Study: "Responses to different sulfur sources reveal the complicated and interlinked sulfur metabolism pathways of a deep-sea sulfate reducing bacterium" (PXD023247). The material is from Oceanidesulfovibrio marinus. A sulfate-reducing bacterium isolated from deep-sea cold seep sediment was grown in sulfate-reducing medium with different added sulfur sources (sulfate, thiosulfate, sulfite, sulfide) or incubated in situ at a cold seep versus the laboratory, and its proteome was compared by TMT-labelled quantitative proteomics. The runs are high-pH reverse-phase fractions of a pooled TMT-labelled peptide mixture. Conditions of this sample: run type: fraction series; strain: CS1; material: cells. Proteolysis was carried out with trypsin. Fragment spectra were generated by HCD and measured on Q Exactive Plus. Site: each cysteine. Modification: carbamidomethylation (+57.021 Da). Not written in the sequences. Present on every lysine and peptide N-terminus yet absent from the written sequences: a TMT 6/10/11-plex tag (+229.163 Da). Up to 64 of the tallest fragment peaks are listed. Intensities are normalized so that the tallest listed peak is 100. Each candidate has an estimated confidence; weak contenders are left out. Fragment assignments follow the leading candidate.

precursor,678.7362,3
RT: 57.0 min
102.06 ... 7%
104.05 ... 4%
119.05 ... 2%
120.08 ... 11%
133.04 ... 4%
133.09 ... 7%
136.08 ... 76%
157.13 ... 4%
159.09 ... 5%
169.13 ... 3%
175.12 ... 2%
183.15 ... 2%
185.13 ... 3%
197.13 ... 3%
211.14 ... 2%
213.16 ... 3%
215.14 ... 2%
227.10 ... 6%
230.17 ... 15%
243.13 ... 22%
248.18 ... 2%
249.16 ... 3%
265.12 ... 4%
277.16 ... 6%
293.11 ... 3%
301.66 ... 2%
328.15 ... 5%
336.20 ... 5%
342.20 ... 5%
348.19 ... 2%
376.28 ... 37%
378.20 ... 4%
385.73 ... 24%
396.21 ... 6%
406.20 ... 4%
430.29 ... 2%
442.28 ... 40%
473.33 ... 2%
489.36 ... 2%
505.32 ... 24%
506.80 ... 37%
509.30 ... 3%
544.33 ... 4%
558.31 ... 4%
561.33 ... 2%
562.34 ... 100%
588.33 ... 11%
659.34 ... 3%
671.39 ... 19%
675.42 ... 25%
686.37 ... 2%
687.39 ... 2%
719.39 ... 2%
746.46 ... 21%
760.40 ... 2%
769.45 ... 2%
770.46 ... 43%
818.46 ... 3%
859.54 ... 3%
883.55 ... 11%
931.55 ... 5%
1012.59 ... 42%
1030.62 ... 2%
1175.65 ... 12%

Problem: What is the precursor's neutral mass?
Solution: Multiplying (m/z − 1.00728) by 3 gives a neutral mass of 2033.187 Da.

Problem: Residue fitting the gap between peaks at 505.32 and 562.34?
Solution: The spacing of 57.02 matches glycine (G), whose residue mass is 57.02.

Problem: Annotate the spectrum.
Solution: y1+ +K 376.28, y2+ +E 505.32, y3+ +G 562.34, y4+ +L 675.42, y5+ +A 746.46, y6+ +L 859.54, b3+ +EQA 558.31, b4+ +L 671.39, b5+ +V 770.46, b6+ +L 883.55, b7+ +E 1012.59, b8+ +Y 1175.65, y3-H2O+ 544.33, internal AL-CO 157.13, internal AL 185.13, internal LV 213.16, internal LE-CO 215.14, internal LE 243.13, internal YL-CO 249.16, internal EY-CO 265.12, internal YL 277.16, internal EY 293.11, internal VLE 342.20, internal YLA 348.19, internal LEY 406.20, imm E 102.06, imm Y 136.08, cleaved tag 230.17

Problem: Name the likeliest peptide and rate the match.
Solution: EQALVLEYLALGEK [confident]

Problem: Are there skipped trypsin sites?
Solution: The peptide contains none.

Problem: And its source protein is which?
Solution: GTP-binding protein HSR1 (DQK91_11945, A0A6P1ZGG6), residues 293 to 306; number of other genes with the same peptide: 1.